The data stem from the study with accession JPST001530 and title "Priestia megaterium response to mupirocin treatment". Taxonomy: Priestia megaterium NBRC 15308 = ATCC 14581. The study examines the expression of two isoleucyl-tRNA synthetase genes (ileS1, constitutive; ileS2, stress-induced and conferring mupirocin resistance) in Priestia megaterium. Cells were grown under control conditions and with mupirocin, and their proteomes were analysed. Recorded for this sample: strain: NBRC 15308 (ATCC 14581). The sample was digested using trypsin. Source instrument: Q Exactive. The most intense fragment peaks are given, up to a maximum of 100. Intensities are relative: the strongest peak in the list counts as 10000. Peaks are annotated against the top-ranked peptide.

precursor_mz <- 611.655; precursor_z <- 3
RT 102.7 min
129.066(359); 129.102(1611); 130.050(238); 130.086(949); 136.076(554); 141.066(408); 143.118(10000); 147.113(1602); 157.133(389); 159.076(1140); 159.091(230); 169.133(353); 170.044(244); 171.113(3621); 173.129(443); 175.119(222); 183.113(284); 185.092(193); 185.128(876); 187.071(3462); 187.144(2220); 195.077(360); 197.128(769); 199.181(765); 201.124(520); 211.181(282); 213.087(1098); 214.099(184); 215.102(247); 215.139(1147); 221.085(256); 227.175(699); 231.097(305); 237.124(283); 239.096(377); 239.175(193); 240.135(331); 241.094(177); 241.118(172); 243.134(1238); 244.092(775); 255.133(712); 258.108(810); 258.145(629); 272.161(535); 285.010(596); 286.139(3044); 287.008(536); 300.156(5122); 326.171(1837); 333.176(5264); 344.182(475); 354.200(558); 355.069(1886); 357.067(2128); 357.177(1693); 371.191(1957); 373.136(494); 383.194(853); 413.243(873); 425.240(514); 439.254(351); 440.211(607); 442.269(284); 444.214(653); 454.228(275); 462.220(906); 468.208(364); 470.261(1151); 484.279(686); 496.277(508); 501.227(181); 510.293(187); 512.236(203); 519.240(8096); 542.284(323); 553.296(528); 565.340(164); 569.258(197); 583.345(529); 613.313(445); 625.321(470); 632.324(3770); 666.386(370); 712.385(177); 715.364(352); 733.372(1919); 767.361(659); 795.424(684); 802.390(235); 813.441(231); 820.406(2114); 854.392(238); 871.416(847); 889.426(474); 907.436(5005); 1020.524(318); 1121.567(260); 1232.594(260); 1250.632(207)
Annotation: y1 +K 147.113, y3 +GE 333.176, y4 +E 462.220, y5 +G 519.240, y6 +L 632.324, y7 +T 733.372, y8 +S 820.406, y9 +S 907.436, y10 +I 1020.524, y11 +T 1121.567, b2 +AV 171.113, b3 +D 286.139, b4 +A 357.177, b5 +L 470.261, b6 +L 583.345, b7 +E 712.385, b8 +T 813.441, y1-H2O 129.102, y1-NH3 130.086, y4-H2O 444.214, y5-H2O 501.227, y7-H2O 715.364, y8-H2O 802.390, y9-H2O 889.426, y12-H2O 1232.594, b6-H2O 565.340, b8-H2O 795.424, a2 143.118, a3 258.145, a5 442.269, int(AL-CO) 157.133, int(DA-CO) 159.076, int(IS-CO) 173.129, int(IS-H2O) 183.113, int(AL) 185.128, int(DA) 187.071, int(TI-CO) 187.144, int(TI-H2O) 197.128, int(LL-CO) 199.181, int(IS) 201.124, int(ET-H2O) 213.087, int(VD) 215.102, int(TI) 215.139, int(LL) 227.175, int(ET) 231.097, int(LE) 243.134, int(GEG) 244.092, int(TLG) 272.161, int(DAL) 300.156, int(LET-H2O) 326.171, int(LET) 344.182, int(GEGE) 373.136, int(DALL) 413.243
Possible identities: {"AVDALLETISSTLGEGEK": "99%"}
PTMs: none
Elemental formula: C78H133N19O31
Calculated monoisotopic mass: 1831.9415 Da
Bond coverage: 15 of 17
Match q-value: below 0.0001
Source protein: DNA-binding protein (C3744_15255, A0A109GF46)
Location: 24-41
Organism: Priestia megaterium